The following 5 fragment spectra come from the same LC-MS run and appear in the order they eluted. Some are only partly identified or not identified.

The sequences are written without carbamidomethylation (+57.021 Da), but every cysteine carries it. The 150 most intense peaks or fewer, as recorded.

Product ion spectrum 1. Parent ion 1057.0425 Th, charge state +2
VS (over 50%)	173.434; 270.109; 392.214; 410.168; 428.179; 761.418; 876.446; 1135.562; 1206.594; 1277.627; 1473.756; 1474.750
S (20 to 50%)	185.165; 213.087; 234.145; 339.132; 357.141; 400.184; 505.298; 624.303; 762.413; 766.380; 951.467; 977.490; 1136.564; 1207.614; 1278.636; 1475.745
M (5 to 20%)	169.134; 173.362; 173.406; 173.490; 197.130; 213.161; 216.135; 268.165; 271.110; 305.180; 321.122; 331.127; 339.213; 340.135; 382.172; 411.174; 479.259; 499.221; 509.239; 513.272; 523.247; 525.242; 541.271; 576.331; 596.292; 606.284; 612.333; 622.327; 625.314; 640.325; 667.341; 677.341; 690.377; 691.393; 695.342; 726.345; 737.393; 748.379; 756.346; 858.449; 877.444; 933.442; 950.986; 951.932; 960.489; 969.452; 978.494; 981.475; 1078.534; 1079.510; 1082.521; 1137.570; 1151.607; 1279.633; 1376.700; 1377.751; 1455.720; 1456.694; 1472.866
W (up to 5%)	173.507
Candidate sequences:
1. IVPDGSAPVAAGTTN[+0.9840]ANAISASK	0.99
Mods: deamidation on N15 | Precursor error: +0.3 ppm | Matched intensity: 61% | Protein: Ion-translocating oxidoreductase complex subunit B (rnfB, D5RF75) | Protein's organism: Fusobacterium nucleatum | Order taken from the database: I1-V2, P3-A7, S22-K23
Assignments: 169.134 = int(VP-CO), 185.165 = a2, 197.130 = int(VP), 213.087 = int(PD), 213.161 = b2, 216.135 = y2-H2O, 234.145 = y2, 268.165 = int(APV), 270.109 = int(PDG), 271.110 = int(PDG) isotope, 305.180 = y3, 331.127 = int(DGSA), 357.141 = int(PDGS), 392.214 = y4, 428.179 = int(PDGSA), 505.298 = y5, 576.331 = y6, 612.333 = a7, 622.327 = b7-H2O, 640.325 = b7, 690.377 = y7, 737.393 = b8, 761.418 = y8, 876.446 = y9, 877.444 = y9 isotope, 977.490 = y10, 978.494 = y10 isotope, 1078.534 = y11, 1135.562 = y12, 1136.564 = y12 isotope, 1137.570 = y12 2nd isotope, 1206.594 = y13, 1277.627 = y14, 1278.636 = y14 isotope, 1279.633 = y14 2nd isotope, 1376.700 = y15, 1455.720 = y16-H2O, 1473.756 = y16, 1474.750 = y16 isotope, 1475.745 = y16 2nd isotope

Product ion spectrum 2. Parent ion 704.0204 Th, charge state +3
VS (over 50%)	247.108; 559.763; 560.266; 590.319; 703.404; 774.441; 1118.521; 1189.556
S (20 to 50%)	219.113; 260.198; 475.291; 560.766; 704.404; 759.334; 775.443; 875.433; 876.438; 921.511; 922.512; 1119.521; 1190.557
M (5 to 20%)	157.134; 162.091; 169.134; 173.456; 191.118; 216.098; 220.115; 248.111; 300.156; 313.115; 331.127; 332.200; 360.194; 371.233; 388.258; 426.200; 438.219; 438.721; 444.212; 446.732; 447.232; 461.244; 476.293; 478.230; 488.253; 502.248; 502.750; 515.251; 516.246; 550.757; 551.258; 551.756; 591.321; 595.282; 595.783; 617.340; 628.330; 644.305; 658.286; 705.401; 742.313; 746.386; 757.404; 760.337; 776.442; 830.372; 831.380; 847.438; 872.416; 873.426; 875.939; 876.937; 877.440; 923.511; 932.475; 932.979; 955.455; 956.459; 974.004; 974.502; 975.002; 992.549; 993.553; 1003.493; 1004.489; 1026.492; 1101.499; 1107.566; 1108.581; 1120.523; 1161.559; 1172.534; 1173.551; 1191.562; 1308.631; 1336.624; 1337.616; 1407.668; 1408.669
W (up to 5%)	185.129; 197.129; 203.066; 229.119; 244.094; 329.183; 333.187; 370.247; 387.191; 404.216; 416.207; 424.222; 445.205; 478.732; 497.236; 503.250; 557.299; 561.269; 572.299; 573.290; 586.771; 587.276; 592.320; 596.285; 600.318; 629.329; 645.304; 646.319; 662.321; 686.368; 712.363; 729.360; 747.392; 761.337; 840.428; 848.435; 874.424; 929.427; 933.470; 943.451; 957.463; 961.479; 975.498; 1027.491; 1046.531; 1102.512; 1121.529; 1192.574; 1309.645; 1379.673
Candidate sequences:
1. [+26.0157]-YGITREEQDAFALDSQLK	0.60
Assignments: 157.134 = int(AL-CO), 162.091 = a1, 185.129 = int(AL), 203.066 = int(DS), 216.098 = int(SQ), 219.113 = a2, 220.115 = a2 isotope, 229.119 = int(LD), 244.094 = int(QD), 247.108 = b2, 248.111 = b2 isotope, 260.198 = y2, 300.156 = int(ALD), 313.115 = int(DSQ-H2O), 329.183 = int(SQL), 331.127 = int(DSQ), 332.200 = a3, 360.194 = b3, 370.247 = y3-H2O, 371.233 = y3-NH3, 387.191 = int(ALDS), 388.258 = y3, 438.219 = b7++, 438.721 = b7++ isotope, 444.212 = int(LDSQ), 461.244 = b4, 475.291 = y4, 476.293 = y4 isotope, 502.248 = b8++, 502.750 = b8++ isotope, 503.250 = b8++ 2nd isotope, 516.246 = int(TREE), 550.757 = b9-H2O++, 559.763 = b9++, 560.266 = b9++ isotope, 560.766 = b9++ 2nd isotope, 561.269 = b9++ 3rd isotope, 573.290 = y5-NH3, 586.771 = b10-NH3++, 587.276 = b10-NH3++ isotope, 590.319 = y5, 591.321 = y5 isotope, 592.320 = y5 2nd isotope, 595.282 = b10++, 595.783 = b10++ isotope, 596.285 = b10++ 2nd isotope, 600.318 = b5-NH3, 617.340 = b5, 729.360 = b6-NH3, 746.386 = b6, 747.392 = b6 isotope, 774.441 = y7, 775.443 = y7 isotope, 776.442 = y7 2nd isotope, 847.438 = a7, 848.435 = a7 isotope, 875.433 = b7, 876.438 = b7 isotope, 877.440 = b7 2nd isotope, 921.511 = y8, 922.512 = y8 isotope, 923.511 = y8 2nd isotope, 932.475 = y16++, 932.979 = y16++ isotope, 975.498 = a8, 992.549 = y9, 993.553 = y9 isotope, 1003.493 = b8, 1004.489 = b8 isotope, 1101.499 = b9-NH3, 1102.512 = b9-NH3 isotope, 1107.566 = y10, 1118.521 = b9, 1119.521 = b9 isotope, 1120.523 = b9 2nd isotope, 1121.529 = b9 3rd isotope, 1161.559 = a10, 1172.534 = b10-NH3, 1189.556 = b10, 1190.557 = b10 isotope, 1191.562 = b10 2nd isotope, 1192.574 = b10 3rd isotope, 1308.631 = a11, 1309.645 = a11 isotope, 1336.624 = b11, 1337.616 = b11 isotope, 1379.673 = a12, 1407.668 = b12, 1408.669 = b12 isotope

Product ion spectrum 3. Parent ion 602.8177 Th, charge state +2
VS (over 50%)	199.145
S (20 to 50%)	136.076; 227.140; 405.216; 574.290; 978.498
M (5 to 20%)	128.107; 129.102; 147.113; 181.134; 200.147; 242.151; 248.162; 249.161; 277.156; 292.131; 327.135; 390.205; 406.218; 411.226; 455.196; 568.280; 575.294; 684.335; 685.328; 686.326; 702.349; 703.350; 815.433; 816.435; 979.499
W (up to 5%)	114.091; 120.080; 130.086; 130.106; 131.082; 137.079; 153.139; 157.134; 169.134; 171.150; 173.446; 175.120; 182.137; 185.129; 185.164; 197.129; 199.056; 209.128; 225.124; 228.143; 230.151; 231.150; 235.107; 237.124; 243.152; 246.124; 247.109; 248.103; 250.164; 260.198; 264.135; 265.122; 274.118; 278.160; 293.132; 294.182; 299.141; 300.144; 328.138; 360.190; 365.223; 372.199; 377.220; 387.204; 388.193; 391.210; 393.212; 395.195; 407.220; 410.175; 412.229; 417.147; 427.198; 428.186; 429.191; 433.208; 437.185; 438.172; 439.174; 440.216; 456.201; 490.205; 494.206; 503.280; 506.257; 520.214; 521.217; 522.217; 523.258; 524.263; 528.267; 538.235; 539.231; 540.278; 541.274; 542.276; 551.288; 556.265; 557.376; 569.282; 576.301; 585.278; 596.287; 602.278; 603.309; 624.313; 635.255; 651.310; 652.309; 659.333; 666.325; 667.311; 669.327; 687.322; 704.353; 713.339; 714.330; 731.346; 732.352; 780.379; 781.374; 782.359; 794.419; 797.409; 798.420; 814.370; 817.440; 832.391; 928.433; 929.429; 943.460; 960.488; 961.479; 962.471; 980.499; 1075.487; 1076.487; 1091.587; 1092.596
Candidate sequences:
1. [+42.0106]-AIYLQYYTK	0.85
Mods: acetylation on the N-terminus | Precursor error: +2.7 ppm | Matched intensity: 79% | Protein: N-acetyl sugar amidotransferase (HMPREF0397_1941, D5RFF6) | Protein's organism: Fusobacterium nucleatum | Order taken from the database: none
Assignments: 129.102 = y1-H2O, 130.086 = y1-NH3, 130.106 = y1-H2O isotope, 136.076 = imm Y, 137.079 = imm Y isotope, 147.113 = y1, 199.145 = a2, 200.147 = a2 isotope, 209.128 = b2-H2O, 227.140 = b2, 228.143 = b2 isotope, 230.151 = y2-H2O, 242.151 = int(LQ), 243.152 = int(LQ) isotope, 248.162 = y2, 249.161 = int(IY-CO), 250.164 = int(IY-CO) isotope, 264.135 = int(QY-CO), 277.156 = int(IY), 278.160 = int(IY) isotope, 292.131 = int(QY), 293.132 = int(QY) isotope, 299.141 = int(YY-CO), 300.144 = int(YY-CO) isotope, 327.135 = int(YY), 328.138 = int(YY) isotope, 390.205 = b3, 391.210 = b3 isotope, 393.212 = y3-H2O, 405.216 = int(YLQ), 406.218 = int(YLQ) isotope, 407.220 = int(YLQ) 2nd isotope, 410.175 = int(YYT-H2O), 411.226 = y3, 412.229 = y3 isotope, 428.186 = int(YYT), 429.191 = int(YYT) isotope, 455.196 = int(QYY), 456.201 = int(QYY) isotope, 568.280 = int(YLQY), 569.282 = int(YLQY) isotope, 574.290 = y4, 575.294 = y4 isotope, 576.301 = y4 2nd isotope, 684.335 = y5-H2O, 685.328 = y5-NH3, 686.326 = y5-NH3 isotope, 702.349 = y5, 703.350 = y5 isotope, 704.353 = y5 2nd isotope, 794.419 = b6, 815.433 = y6, 816.435 = y6 isotope, 817.440 = y6 2nd isotope, 960.488 = y7-H2O, 961.479 = y7-NH3, 978.498 = y7, 979.499 = y7 isotope, 980.499 = y7 2nd isotope, 1091.587 = y8, 1092.596 = y8 isotope

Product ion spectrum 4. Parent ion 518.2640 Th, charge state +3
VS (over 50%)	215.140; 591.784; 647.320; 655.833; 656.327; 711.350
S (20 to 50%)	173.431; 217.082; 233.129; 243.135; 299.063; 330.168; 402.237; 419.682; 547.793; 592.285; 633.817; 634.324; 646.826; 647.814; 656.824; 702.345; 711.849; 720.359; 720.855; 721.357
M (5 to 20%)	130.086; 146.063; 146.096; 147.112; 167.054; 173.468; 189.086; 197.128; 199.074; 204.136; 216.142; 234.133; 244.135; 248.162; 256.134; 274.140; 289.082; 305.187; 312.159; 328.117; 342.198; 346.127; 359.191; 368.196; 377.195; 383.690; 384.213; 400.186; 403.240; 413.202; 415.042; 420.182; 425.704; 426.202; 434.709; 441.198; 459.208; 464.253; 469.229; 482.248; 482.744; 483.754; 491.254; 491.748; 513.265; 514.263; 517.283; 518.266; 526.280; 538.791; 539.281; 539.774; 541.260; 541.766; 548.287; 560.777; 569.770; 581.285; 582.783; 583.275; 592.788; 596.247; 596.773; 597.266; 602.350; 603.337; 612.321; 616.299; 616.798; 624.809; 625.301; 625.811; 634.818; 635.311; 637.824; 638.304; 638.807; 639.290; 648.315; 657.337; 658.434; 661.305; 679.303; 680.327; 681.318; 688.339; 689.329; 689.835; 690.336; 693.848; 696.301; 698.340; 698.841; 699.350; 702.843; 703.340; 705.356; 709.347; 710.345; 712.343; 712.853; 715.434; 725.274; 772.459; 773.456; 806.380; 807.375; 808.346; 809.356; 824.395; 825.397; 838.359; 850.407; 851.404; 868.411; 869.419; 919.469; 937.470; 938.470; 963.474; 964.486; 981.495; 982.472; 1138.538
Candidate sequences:
1. LESEIIDISLPGTK + a calcium ion in place of two protons (+37.947 Da) (site open)	0.90
Protein: Phenylalanine--tRNA ligase alpha subunit (pheS, Q8RHB4) | Protein's organism: Fusobacterium nucleatum
Assignments: 130.086 = y1-NH3, 147.112 = y1, 215.140 = a2, 216.142 = a2 isotope, 243.135 = b2, 248.162 = y2, 305.187 = y3, 312.159 = b3-H2O, 328.117 = int(ESE-H2O), 330.168 = b3, 346.127 = int(ESE), 402.237 = y4, 403.240 = y4 isotope, 425.704 = y8-H2O++, 426.202 = y8-NH3++, 434.709 = y8++, 441.198 = b4-H2O, 459.208 = b4, 482.248 = y9-H2O++, 482.744 = y9-NH3++, 491.254 = y9++, 518.266 = precursor+++, 538.791 = y10-H2O++, 539.281 = y10-NH3++, 547.793 = y10++, 602.350 = y6, 612.321 = y11++, 646.826 = y12-H2O++, 647.320 = y12-NH3++, 655.833 = y12++, 711.350 = y13-H2O++, 711.849 = y13-H2O++ isotope, 715.434 = y7, 720.359 = y13++, 720.855 = y13++ isotope, 721.357 = y13++ 2nd isotope, 838.359 = b7, 850.407 = y8-H2O, 851.404 = y8-H2O isotope, 868.411 = y8, 869.419 = y8 isotope, 963.474 = y9-H2O, 964.486 = y9-H2O isotope, 981.495 = y9

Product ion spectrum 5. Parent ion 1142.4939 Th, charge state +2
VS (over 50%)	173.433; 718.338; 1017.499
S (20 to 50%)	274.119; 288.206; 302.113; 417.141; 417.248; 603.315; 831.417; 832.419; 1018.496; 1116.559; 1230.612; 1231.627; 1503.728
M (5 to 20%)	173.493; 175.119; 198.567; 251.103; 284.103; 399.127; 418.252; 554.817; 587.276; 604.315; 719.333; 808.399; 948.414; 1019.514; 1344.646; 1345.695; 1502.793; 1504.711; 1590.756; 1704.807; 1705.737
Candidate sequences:
1. DWDYNSGTN[+0.9840]NVWLDADELR	0.45
2. DWDYN[+0.9840]SGTNNVWLDADELR	0.10
The doubt is over which residue is modified.
Assignments for the first candidate: 175.119 = y1, 274.119 = a2, 284.103 = b2-H2O, 288.206 = y2, 302.113 = b2, 399.127 = b3-H2O, 417.141 = b3, 417.248 = y3, 418.252 = y3 isotope, 603.315 = y5, 604.315 = y5 isotope, 718.338 = y6, 831.417 = y7, 832.419 = y7 isotope, 1017.499 = y8, 1018.496 = y8 isotope, 1116.559 = y9, 1230.612 = y10, 1503.728 = y13, 1590.756 = y14, 1704.807 = y15

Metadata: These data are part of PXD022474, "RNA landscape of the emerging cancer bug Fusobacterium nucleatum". The sample analysed here came from Fusobacterium nucleatum subsp. nucleatum ATCC 23726. Sample details: strain: ATCC 23726. Protease for the digest: trypsin. Acquisition details: instrument Orbitrap Fusion, fragmentation HCD.